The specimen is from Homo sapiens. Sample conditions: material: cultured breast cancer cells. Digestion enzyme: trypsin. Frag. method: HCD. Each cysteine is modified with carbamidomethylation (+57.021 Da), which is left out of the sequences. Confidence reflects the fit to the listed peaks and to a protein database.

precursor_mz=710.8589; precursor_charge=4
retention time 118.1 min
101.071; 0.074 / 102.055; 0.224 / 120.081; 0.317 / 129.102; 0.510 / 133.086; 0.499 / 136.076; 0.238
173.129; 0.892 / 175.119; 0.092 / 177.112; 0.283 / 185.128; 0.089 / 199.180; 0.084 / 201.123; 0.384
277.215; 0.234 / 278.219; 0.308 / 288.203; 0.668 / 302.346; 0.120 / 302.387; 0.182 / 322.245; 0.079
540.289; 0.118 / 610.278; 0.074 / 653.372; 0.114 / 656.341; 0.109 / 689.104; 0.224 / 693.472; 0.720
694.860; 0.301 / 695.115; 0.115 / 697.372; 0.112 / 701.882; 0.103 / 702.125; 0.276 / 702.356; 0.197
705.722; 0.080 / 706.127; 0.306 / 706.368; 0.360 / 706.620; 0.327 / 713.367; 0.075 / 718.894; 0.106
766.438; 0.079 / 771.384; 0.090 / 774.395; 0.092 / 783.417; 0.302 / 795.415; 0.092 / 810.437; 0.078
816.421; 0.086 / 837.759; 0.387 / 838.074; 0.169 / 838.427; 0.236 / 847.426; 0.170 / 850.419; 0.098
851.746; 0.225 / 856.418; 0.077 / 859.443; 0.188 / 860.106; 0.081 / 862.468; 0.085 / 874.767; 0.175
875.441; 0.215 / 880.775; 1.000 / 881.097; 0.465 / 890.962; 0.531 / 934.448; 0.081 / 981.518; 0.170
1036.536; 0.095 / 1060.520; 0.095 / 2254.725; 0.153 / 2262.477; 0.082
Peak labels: 175.119 y1 +R; 288.203 y2 +I; 540.289 y4 +HD; 653.372 y5 +L; 718.894 y12^2; 783.417 y13^2 +E; 890.962 y15^2 +SQ; 837.759 y21^3; 880.775 y22^3 +E; 689.104 y23^4 +L; 201.123 b2 +SL; 851.746 b22^3; 173.129 a2; 694.860 p-CH4SO^4; 101.071 immonium Q; 102.055 immonium E; 695.115 p-CH4SO^4 isotope
Suggested sequence: SLEQARM(+15.99)EVSQEDDKALQLLHDIR
Est. probability: 0.90
Modified residues: oxidation on M7 | Molecular formula: C118H198N36O43S | Calculated monoisotopic mass: 2839.4134 Da | Error: -2.4 ppm | Explained intensity: 39% | Bond coverage: 10 of 23